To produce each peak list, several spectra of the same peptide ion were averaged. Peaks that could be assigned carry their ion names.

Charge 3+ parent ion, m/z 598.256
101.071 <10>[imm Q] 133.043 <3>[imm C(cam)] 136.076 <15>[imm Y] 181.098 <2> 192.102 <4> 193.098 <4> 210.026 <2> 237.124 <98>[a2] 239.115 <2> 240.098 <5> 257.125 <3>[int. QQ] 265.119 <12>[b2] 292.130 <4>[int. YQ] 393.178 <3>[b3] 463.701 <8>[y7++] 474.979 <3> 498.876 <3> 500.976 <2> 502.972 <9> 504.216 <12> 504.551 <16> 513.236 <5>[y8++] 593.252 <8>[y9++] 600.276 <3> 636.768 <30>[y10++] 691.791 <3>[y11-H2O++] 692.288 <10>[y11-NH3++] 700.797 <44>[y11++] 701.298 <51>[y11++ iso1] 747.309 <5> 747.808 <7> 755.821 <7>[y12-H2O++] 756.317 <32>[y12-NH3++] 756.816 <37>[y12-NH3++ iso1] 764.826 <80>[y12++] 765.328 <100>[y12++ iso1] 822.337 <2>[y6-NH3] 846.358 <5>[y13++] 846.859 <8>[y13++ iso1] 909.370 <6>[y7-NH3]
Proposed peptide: TYQQSC[Carbamidomethyl]VSSC[Carbamidomethyl]RRTC[Carbamidomethyl]
Chance of being right: 0.99
Alternative assignments: n/a
Molecular formula: C68H113N25O26S3
Monoisotopic mass: 1791.7451 Da
Cleavages seen: 7 of 13
Protein match: Keratin-associated protein 11-1 (KRTAP11-1, Q8IUC1)
Organism: Homo sapiens
Order taken from the database: S8-C14

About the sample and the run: Sample from Homo sapiens. Method used for fragmentation: HCD.